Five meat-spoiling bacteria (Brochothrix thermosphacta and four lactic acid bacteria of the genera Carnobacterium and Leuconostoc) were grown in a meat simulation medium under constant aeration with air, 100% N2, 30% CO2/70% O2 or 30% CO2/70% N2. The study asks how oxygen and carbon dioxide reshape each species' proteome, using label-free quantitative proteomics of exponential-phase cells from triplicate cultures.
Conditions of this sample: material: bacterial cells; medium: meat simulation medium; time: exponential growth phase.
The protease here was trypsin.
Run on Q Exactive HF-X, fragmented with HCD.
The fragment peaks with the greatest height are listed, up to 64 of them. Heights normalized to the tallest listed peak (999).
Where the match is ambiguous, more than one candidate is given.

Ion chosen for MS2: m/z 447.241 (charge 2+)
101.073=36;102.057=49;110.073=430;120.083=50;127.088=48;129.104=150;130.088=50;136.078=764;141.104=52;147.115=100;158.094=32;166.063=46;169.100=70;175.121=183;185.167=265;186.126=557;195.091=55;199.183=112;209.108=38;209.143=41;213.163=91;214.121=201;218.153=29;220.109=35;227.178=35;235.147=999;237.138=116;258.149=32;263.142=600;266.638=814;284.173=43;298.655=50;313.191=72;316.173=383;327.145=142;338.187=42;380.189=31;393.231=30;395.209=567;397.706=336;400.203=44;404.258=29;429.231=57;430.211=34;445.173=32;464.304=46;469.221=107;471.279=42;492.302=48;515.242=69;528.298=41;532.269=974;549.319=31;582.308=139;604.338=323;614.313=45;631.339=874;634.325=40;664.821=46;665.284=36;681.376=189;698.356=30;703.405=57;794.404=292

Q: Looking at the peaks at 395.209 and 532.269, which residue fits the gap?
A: Between the peaks lies a gap of 137.060, matching histidine (H), for which the residue mass is 137.059.

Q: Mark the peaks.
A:
110.073,imm H
136.078,imm Y
158.094,y1-NH3
175.121,y1
195.091,internal-HG
209.143,internal-VH-CO
235.147,a2
237.138,internal-VH
263.142,b2
266.638,y4 2+
316.173,y5 2+
338.187,y2
395.209,y3
397.706,y6 2+
400.203,internal-YVH
515.242,y4-NH3
532.269,y4
614.313,y5-NH3
631.339,y5
794.404,y6

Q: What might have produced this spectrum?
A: VYVHGYR
Match confidence: secure

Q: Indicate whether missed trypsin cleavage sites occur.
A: None were missed.